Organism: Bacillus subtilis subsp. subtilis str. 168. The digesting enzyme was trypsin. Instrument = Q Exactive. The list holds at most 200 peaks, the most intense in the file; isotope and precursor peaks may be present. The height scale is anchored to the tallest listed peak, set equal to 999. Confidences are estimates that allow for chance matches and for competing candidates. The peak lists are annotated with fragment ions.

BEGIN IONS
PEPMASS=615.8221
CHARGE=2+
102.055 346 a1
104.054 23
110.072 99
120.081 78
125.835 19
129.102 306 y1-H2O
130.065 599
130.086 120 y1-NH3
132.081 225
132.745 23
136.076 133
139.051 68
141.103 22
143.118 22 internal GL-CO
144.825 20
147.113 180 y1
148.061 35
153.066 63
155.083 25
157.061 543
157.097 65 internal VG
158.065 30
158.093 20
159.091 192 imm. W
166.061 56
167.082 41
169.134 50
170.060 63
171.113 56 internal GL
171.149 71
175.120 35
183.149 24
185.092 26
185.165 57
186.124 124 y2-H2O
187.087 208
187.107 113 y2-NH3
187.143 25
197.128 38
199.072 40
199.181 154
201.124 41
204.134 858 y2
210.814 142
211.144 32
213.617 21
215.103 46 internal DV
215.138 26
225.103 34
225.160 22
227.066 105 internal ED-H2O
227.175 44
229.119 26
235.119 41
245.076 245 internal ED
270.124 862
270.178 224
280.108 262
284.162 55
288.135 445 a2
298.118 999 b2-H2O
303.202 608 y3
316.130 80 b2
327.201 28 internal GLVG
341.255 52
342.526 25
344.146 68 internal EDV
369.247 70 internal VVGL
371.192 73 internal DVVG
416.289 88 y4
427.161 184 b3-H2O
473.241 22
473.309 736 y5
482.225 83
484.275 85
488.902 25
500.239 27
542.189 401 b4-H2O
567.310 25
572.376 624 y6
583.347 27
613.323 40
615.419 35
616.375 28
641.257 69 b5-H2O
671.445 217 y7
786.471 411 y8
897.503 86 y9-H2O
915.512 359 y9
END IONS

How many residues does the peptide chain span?
Peptide length = 11 residues.

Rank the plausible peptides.
EWEDVVGLVGK [0.99]

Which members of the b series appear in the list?
b2.

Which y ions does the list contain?
y1, y2, y3, y4, y5, y6, y7, y8 and y9.